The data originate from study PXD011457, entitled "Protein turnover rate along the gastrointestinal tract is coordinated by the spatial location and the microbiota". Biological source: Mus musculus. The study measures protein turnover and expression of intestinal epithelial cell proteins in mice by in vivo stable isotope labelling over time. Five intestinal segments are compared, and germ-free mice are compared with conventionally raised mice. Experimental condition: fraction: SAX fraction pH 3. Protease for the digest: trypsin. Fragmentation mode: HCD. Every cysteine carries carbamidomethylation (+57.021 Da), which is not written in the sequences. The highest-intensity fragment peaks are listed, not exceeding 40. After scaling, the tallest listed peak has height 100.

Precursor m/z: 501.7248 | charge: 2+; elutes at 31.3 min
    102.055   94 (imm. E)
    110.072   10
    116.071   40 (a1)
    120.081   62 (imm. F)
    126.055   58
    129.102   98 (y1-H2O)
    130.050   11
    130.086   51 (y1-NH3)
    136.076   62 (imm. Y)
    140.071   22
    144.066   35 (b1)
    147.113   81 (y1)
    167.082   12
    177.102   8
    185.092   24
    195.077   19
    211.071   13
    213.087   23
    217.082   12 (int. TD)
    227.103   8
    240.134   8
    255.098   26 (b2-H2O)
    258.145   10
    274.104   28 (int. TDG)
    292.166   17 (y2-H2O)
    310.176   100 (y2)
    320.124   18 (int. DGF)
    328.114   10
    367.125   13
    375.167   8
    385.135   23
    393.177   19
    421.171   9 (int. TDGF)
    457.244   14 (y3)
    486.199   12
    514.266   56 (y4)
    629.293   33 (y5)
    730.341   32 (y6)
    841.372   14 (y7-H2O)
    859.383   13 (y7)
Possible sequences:
1) [+42.0106]-TETDGFYK: 99%
Chemical formula: C45H63N9O17 | Calculated monoisotopic mass: 1001.4342 Da | Matched intensity: 74% | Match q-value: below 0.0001 | Protein's organism: Mus musculus | Observed mass: 1001.435 Da